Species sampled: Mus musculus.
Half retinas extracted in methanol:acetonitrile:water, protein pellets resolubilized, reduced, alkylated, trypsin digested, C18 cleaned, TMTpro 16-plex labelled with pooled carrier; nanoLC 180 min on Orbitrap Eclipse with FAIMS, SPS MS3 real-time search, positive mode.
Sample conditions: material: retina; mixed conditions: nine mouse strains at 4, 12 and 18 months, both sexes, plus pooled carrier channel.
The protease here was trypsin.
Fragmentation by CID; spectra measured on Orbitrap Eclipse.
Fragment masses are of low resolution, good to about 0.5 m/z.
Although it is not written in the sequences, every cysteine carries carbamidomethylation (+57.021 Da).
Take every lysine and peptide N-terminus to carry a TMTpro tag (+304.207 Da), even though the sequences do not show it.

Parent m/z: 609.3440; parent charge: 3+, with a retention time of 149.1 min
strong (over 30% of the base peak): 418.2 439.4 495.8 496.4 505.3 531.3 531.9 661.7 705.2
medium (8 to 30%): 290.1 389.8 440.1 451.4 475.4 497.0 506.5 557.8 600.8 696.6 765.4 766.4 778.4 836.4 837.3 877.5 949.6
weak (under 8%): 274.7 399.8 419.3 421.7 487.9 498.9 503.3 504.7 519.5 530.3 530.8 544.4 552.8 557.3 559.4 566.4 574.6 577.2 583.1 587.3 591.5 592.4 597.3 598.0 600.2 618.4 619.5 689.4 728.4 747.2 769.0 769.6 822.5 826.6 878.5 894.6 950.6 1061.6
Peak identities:
- 290.1: y2
- 389.8: b4²⁺
- 418.2: y3
- 419.3: y3 13C
- 439.4: b5²⁺
- 475.4: y8²⁺
- 495.8: b6²⁺
- 505.3: y4
- 506.5: y4 13C
- 531.3: b7²⁺
- 618.4: y5
- 661.7: b9²⁺
- 705.2: b10²⁺
- 765.4: y6
- 769.0: b11²⁺
- 778.4: b4
- 826.6: b12²⁺
- 836.4: y7
- 877.5: b5
- 878.5: b5 13C
- 949.6: y8
- 950.6: y8 13C
- 1061.6: b7
Candidate: TLMQVLAFLSQDR
Estimated confidence: very high
Modified residues: only the fixed ones | Matched intensity: 62% | Measured neutral mass: 1825.010 Da | Order not shown by the fragments: T1-Q4